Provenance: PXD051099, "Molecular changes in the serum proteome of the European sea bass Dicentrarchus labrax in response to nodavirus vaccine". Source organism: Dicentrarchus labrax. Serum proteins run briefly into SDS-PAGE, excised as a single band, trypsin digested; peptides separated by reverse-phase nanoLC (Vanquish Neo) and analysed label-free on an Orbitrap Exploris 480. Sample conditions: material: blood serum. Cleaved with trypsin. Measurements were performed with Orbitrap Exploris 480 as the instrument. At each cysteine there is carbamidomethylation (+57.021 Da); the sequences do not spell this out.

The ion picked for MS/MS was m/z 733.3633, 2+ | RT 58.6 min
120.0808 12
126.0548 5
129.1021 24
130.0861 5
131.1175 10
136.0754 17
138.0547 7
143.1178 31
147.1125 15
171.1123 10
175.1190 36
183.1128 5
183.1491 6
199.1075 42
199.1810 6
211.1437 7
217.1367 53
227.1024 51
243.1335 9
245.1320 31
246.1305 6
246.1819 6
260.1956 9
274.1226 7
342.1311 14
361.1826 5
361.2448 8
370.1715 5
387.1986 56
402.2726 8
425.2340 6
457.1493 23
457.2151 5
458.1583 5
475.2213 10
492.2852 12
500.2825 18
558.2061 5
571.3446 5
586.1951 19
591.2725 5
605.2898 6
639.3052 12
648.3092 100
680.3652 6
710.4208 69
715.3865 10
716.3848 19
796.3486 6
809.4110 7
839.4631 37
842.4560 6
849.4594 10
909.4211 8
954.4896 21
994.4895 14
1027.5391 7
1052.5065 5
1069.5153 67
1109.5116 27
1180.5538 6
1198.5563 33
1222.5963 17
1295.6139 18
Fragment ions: 175.1190 y1, 387.1986 y3, 500.2825 y4, 710.4208 y6, 839.4631 y7, 954.4896 y8, 1069.5153 y9, 1198.5563 y10, 1295.6139 y11, 648.3092 y11(2+), 171.1123 b2, 370.1715 y3-NH3, 1180.5538 y10-H2O, 591.2725 y10-NH3(2+), 639.3052 y11-H2O(2+), 143.1178 a2, 183.1491 internal LP-CO, 199.1075 internal PE-CO, 211.1437 internal LP, 227.1024 internal PE, 342.1311 internal PEN[Deamidated], 586.1951 internal PEN[Deamidated]DE
Best candidate: GLPEN[Deamidated]DEPILPDR (firm)
Modified residues: deamidation on N5 | Formula: C63H100N16O24 | Calculated mass: 1464.7096 Da | Precursor error: +1.6 ppm | Intensity explained: 59% | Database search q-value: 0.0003 | From protein: Sushi domain-containing protein (A0A8C4NNZ1) | Organism: Dicentrarchus labrax | Measured neutral mass: 1464.712 Da